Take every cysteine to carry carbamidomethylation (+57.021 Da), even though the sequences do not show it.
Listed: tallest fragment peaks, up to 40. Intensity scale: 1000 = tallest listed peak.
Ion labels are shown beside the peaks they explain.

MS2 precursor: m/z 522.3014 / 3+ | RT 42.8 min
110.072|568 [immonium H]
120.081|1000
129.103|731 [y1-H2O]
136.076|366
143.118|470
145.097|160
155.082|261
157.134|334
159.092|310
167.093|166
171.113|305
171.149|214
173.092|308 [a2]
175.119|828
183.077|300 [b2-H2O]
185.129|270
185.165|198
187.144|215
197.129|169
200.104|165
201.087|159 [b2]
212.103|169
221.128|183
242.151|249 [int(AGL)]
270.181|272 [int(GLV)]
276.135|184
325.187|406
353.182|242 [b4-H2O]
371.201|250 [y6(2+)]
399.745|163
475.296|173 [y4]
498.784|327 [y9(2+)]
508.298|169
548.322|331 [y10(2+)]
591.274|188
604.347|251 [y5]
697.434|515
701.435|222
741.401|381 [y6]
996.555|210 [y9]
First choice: EAGLVVAAIHEATRK (prob. 90%)
Precursor error: +5.8 ppm; Explained intensity: 38%

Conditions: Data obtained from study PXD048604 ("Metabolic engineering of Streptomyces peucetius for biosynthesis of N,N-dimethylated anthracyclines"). Sample from Streptomyces peucetius subsp. caesius. Cleavage enzyme: trypsin. Recorded with HCD fragmentation (instrument: Q Exactive HF).